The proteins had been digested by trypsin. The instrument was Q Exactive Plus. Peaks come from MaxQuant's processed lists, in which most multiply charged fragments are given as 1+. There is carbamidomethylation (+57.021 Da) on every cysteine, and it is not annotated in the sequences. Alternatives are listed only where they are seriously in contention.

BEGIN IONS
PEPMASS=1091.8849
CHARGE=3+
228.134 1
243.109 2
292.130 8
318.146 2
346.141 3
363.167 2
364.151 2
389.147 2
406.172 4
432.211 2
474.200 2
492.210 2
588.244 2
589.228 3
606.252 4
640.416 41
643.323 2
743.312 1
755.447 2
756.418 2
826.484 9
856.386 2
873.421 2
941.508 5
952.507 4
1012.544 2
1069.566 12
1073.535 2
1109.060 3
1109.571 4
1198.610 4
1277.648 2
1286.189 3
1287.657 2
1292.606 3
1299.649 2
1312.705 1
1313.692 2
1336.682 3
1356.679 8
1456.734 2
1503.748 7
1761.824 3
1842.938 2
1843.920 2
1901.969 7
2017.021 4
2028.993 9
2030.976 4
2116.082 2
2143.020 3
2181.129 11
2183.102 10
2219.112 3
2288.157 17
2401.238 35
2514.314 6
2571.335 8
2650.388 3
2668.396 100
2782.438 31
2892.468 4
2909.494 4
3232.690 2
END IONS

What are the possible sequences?
EAYQNPGILATVDREIFGTEGADADPVAVVR (confidence 99%)

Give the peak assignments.
- int QN, 243.109
- int YQ, 292.130
- b3-18, 346.141
- int AYQ, 363.167
- b3, 364.151
- int YQN, 406.172
- b4-18, 474.200
- b4, 492.210
- b5-18, 588.244
- b5-17, 589.228
- b5, 606.252
- y6, 640.416
- y7, 755.447
- y8, 826.484
- b8-17, 856.386
- b8, 873.421
- y9, 941.508
- y10, 1012.544
- y11, 1069.566
- y21^2+, 1109.060
- y21^2+ iso1, 1109.571
- y12, 1198.610
- y25^2+, 1286.189
- y13, 1299.649
- y14, 1356.679
- y15, 1503.748
- y18, 1901.969
- y20, 2116.082
- y22, 2288.157
- y23, 2401.238
- y24, 2514.314
- y25, 2571.335
- y26-18, 2650.388
- y26, 2668.396
- y27, 2782.438
- y28-18, 2892.468